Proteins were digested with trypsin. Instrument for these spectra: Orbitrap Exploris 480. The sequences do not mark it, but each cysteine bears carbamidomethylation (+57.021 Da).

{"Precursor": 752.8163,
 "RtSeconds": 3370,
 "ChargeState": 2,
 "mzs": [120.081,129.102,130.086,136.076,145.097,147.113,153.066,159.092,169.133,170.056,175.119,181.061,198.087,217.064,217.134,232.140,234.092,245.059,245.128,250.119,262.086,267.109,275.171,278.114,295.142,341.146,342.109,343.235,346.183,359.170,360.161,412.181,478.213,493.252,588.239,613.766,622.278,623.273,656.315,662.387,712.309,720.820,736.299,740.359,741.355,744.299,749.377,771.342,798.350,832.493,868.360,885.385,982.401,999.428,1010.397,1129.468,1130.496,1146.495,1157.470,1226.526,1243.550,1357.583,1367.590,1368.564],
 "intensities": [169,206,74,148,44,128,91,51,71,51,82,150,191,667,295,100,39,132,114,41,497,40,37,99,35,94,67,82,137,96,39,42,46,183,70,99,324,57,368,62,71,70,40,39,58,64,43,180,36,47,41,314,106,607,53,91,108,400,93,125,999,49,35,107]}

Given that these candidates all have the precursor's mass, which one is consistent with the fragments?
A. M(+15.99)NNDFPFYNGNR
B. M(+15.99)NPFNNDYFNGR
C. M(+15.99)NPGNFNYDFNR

Choose B, M(+15.99)NPFNNDYFNGR. Matching b and y ions: 6 for A, 13 for B and 6 for C.

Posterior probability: 0.99
Interpreted peaks:
120.081 imm(F)
136.076 imm(Y)
175.119 y1
198.087 b2-CH4SO
217.134 internal PF-CO
232.140 y2
234.092 a2
245.059 b2-NH3
245.128 internal PF
262.086 b2
295.142 b3-CH4SO
342.109 b3-NH3
346.183 y3
359.170 internal NPF
493.252 y4
588.239 internal PFNND
613.766 y10-NH3++
622.278 y10++
656.315 y5
720.820 precursor-CH4SO++
744.299 precursor-NH3++
771.342 y6
868.360 y7-NH3
885.385 y7
982.401 y8-NH3
999.428 y8
1129.468 y9-NH3
1146.495 y9
1226.526 y10-NH3
1243.550 y10
1357.583 y11